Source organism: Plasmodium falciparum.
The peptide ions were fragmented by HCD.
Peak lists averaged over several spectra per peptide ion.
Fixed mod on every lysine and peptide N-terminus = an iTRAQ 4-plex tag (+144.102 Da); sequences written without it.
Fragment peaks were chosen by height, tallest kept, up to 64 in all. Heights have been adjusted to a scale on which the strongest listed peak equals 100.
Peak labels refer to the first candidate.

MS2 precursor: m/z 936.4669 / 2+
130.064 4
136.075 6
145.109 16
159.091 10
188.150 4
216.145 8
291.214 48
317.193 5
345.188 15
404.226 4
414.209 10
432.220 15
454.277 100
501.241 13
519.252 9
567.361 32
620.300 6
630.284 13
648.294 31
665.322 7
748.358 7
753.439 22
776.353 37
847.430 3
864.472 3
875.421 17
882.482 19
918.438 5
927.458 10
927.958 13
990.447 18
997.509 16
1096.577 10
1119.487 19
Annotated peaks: 291.21 (y(1)) | 454.28 (y(2)) | 567.36 (y(3)) | 753.44 (y(4)) | 882.48 (y(5)) | 997.51 (y(6)) | 1096.58 (y(7)) | 216.15 (b(1)) | 345.19 (b(2)) | 432.22 (b(3)) | 519.25 (b(4)) | 648.29 (b(5)) | 776.35 (b(6)) | 875.42 (b(7)) | 990.45 (b(8)) | 1119.49 (b(9)) | 864.47 (y(5)-H2O) | 414.21 (b(3)-H2O) | 501.24 (b(4)-H2O) | 630.28 (b(5)-H2O) | 188.15 (a(1)) | 317.19 (a(2)) | 404.23 (a(3)) | 620.30 (a(5)) | 748.36 (a(6)) | 847.43 (a(7)) | 927.46 (prec-H2O++) | 927.96 (prec-NH3++) | 136.08 (immonium Y) | 159.09 (immonium W) | 145.11 (intact tag)
Top hit: AESSEQVDEWIYK 0.99
Molecular formula: C78[13C]6H126N18[15N]2O28